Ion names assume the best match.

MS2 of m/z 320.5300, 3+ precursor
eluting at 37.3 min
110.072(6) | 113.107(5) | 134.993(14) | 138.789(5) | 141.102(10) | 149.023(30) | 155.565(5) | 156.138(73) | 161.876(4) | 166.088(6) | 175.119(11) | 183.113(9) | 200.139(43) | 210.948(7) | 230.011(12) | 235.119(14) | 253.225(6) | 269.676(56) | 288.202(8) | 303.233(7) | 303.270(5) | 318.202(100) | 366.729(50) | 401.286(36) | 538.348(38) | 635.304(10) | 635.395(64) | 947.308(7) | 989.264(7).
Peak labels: [(175.119, "y1 +R"), (288.202, "y2 +I"), (401.286, "y3 +I"), (538.348, "y4 +H"), (269.676, "y4^2+"), (635.395, "y5 +P"), (318.202, "y5^2+"), (366.729, "y6^2+ +P"), (200.139, "a2"), (235.119, "int. PH"), (110.072, "imm. H")]
Interpretation: NLPPHIIR
Certainty: almost certain
Chemical formula: C44H74N14O10
Monoisotopic mass: 958.5712 Da
Precursor mass error: -3.2 ppm
Intensity explained: 66%
Bonds covered: 6 of 7
Source protein: Ubiquitin-conjugating enzyme E2 S (UBE2S, Q16763)
Position in protein: 7-14
Observed mass: 958.568 Da
Order taken from the database: N1-L2

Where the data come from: The sample under study is from Homo sapiens. The spectra were recorded with HCD fragmentation.